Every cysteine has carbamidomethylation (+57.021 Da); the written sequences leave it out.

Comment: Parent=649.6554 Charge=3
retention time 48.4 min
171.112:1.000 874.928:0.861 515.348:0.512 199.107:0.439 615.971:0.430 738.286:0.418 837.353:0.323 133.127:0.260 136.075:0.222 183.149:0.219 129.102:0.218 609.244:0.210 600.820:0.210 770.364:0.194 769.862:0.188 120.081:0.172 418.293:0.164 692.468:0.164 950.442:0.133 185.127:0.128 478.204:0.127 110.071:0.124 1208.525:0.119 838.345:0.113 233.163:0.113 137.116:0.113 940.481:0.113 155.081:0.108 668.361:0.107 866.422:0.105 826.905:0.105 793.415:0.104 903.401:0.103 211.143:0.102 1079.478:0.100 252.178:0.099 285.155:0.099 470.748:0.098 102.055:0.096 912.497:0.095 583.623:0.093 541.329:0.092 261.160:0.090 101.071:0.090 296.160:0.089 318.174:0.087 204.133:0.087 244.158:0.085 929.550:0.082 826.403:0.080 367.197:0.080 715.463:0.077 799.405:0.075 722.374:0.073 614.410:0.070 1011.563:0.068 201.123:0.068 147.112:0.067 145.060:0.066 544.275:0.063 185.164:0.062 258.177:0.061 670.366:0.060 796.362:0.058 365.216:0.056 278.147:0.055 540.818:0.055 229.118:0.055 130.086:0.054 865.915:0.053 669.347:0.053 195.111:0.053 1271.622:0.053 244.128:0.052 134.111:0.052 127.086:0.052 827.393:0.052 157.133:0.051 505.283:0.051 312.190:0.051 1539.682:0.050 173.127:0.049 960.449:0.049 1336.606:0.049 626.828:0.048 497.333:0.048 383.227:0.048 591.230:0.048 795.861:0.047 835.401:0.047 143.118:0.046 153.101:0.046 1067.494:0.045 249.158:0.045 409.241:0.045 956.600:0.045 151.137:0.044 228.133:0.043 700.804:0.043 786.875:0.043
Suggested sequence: TPPITTKEELVEMCNGK
Estimated confidence: firm, 99%
Mass error: -2.3 ppm
Protein: Zinc finger CCCH domain-containing protein 13 (ZC3H13, Q5T200)
Species: Homo sapiens
Order taken from the database: none
Fragment annotation: 102.06 E immonium, 129.10 y1-H2O, 130.09 y1-NH3, 147.11 y1, 171.11 a2, 199.11 b2, 204.13 y2, 278.15 b3-H2O, 296.16 b3, 312.19 internal PIT, 318.17 y3, 409.24 b4, 478.20 y4, 541.33 internal PITTK, 583.62 y15(3+), 609.24 y5, 615.97 y16(3+), 738.29 y6, 769.86 y13(2+), 770.36 y13(2+) M+1, 826.40 y14(2+), 826.91 y14(2+) M+1, 837.35 y7, 865.92 y15-H2O(2+), 866.42 y15-NH3(2+), 874.93 y15(2+), 950.44 y8, 1079.48 y9, 1208.53 y10, 1336.61 y11

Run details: Biological source: Homo sapiens. Triplex SILAC-labelled cells treated with DMSO or lenalidomide; lysates digested, either anti-K-ε-GG (diGly) peptide enrichment or whole proteome; basic reversed-phase fractionation; LC-MS/MS on Q Exactive. The enzyme used for digestion was trypsin. Note that fragmentation was by HCD.